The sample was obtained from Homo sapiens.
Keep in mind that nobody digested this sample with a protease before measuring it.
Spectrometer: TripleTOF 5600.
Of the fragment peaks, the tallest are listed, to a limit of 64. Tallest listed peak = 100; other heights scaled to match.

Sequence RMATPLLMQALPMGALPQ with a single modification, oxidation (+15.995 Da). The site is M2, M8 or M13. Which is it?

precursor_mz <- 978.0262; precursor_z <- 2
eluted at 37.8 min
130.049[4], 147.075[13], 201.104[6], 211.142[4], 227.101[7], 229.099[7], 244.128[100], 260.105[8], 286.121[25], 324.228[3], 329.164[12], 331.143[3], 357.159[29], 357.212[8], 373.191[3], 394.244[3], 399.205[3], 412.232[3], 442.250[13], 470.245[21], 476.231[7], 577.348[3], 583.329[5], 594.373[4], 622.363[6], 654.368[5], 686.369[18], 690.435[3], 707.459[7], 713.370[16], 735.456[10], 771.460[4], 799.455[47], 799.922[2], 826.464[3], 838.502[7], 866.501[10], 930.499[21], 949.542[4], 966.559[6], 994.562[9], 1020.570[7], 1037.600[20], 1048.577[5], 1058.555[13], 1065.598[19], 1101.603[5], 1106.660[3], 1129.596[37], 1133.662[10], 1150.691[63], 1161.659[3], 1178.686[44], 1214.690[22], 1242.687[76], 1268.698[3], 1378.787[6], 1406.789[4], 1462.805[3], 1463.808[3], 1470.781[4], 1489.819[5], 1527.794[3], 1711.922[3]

Site: M2. Peptide: RM(+15.99)ATPLLMQALPMGALPQ. M2 fits b4 at 476.231, b6 at 686.369 and b7 at 799.455; the alternative, M8, fails to. What is seen for b7 at 799.455, b10 at 1129.596 and b11 at 1242.687 fits M2 and does not fit M13.

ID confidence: 99%
Peak identities:
147.075,y1
244.128,y2
357.212,y3
713.370,y7
826.464,y8
476.231,b4
686.369,b6
799.455,b7
930.499,b8
1058.555,b9
1129.596,b10
1242.687,b11
1470.781,b13
1527.794,b14
799.922,b15 2+
1711.922,b16
130.049,y1-NH3
227.101,y2-NH3
1462.805,y14-NH3
412.232,b4-CH4SO
622.363,b6-CH4SO
735.456,b7-CH4SO
866.501,b8-CH4SO
994.562,b9-CH4SO
1065.598,b10-CH4SO
1178.686,b11-CH4SO
1406.789,b13-CH4SO
1463.808,b14-CH4SO
771.460,a7
1101.603,a10
1214.690,a11
201.104,PM-CO internal
211.142,PL internal
229.099,PM internal
260.105,MQ internal
286.121,PMG internal
324.228,PLL internal
331.143,MQA internal
357.159,PMGA internal
373.191,LMQ internal
399.205,LPMG internal
470.245,PMGAL internal
583.329,PLLMQ internal
654.368,PLLMQA internal